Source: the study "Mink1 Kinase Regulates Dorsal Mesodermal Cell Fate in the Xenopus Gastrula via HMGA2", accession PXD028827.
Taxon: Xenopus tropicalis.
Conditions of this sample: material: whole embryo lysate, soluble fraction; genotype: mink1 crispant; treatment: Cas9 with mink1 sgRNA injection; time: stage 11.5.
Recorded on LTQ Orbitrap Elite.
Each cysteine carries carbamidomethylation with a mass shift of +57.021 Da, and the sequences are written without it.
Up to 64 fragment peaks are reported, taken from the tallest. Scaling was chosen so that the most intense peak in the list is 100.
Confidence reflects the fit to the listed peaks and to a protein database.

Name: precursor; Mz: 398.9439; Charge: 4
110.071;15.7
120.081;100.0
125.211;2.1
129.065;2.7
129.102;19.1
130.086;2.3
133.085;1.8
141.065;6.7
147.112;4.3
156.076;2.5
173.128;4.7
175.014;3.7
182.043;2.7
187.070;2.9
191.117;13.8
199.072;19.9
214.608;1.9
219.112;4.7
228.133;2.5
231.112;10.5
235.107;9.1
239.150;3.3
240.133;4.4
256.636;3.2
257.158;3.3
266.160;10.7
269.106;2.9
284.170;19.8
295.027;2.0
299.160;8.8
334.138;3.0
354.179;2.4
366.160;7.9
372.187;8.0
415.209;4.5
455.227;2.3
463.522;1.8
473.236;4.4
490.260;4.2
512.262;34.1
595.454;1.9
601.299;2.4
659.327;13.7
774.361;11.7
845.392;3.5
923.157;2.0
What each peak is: 147.11 (y1); 284.17 (y2); 415.21 (y3); 512.26 (y4); 256.64 (y4++); 659.33 (y5); 774.36 (y6); 845.39 (y7); 257.16 (b2); 372.19 (b3); 473.24 (b4); 601.30 (b5); 129.10 (y1-H2O); 130.09 (y1-NH3); 266.16 (y2-H2O); 239.15 (b2-H2O); 240.13 (b2-NH3); 120.08 (b2-H2O++); 354.18 (b3-H2O); 455.23 (b4-H2O); 187.07 (int AD); 191.12 (int FA-CO); 219.11 (int FA); 269.11 (int MH); 334.14 (int FAD); 366.16 (int PMH); 110.07 (Imm-H)
Putative peptide: KQN(+0.98)TQFADFPMHK
Match confidence: 95%
Calculated mass: 1591.7453 Da
Precursor mass error: +0.7 ppm
Bond coverage: 11 of 12
Order taken from the database: K1-Q2